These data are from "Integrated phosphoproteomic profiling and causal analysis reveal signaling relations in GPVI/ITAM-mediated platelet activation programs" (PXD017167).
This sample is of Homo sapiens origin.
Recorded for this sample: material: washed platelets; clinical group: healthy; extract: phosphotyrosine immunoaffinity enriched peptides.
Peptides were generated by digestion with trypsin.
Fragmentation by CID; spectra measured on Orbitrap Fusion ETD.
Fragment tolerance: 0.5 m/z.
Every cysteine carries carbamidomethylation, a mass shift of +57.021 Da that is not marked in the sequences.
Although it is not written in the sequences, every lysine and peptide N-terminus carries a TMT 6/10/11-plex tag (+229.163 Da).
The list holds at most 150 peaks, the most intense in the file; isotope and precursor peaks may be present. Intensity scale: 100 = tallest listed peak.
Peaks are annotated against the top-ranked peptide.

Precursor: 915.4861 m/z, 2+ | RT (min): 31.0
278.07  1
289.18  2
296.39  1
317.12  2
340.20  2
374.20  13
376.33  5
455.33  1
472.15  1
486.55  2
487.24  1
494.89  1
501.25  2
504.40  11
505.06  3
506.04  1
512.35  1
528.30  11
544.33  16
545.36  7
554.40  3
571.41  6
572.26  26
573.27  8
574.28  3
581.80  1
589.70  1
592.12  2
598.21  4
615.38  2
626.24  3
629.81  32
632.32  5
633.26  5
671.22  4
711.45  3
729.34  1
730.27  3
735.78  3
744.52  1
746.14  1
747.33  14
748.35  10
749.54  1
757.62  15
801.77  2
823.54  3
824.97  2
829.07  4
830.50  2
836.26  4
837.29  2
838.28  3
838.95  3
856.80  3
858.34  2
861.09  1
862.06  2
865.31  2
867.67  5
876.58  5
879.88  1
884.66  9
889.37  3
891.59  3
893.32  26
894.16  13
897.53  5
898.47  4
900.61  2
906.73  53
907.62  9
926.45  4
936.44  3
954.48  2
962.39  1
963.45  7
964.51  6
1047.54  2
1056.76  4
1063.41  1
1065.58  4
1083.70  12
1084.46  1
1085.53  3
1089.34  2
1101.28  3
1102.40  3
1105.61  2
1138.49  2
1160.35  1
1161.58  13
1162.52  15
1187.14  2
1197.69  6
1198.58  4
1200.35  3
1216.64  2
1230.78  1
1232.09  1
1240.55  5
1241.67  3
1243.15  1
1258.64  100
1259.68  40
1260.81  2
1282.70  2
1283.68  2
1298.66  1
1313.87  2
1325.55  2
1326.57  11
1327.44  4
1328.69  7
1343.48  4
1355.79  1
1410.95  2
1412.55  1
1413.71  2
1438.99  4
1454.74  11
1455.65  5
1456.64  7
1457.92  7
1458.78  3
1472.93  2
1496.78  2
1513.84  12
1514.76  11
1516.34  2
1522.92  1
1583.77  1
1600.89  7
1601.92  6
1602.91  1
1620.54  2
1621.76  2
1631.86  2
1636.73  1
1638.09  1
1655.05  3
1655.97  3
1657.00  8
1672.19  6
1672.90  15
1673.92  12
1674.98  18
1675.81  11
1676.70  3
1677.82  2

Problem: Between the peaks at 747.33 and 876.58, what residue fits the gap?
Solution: The gap is 129.25, which matches glutamate (E), residue mass 129.04.

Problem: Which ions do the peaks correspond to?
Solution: 376.33 -> y1, 504.40 -> y2, 633.26 -> y3, 747.33 -> y4, 876.58 -> y5, 963.45 -> y6, 1161.58 -> y8, 1258.64 -> y9, 629.81 -> y9 2+, 1456.64 -> y11, 1513.84 -> y12, 757.62 -> y12 2+, 374.20 -> b2, 572.26 -> b4, 1083.70 -> b9, 1197.69 -> b10, 1326.57 -> b11, 1454.74 -> b12, 615.38 -> y3-H2O, 1047.54 -> y7-NH3, 1240.55 -> y9-H2O, 554.40 -> b4-H2O, 936.44 -> b8-H2O, 1065.58 -> b9-H2O, 544.33 -> a4, 906.73 -> precursor-H2O 2+, 573.27 -> b4 M+1, 964.51 -> y6 M+1, 1198.58 -> b10 M+1, 1259.68 -> y9 M+1, 1327.44 -> b11 M+1, 1455.65 -> b12 M+1, 1514.76 -> y12 M+1

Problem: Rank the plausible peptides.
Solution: SGPTPPTSENEQK
How sure: confident, 99%

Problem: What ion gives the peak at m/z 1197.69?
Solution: Peak m/z 1197.69 -> b10: the first 10 residues (SGPTPPTSEN), charge 1+.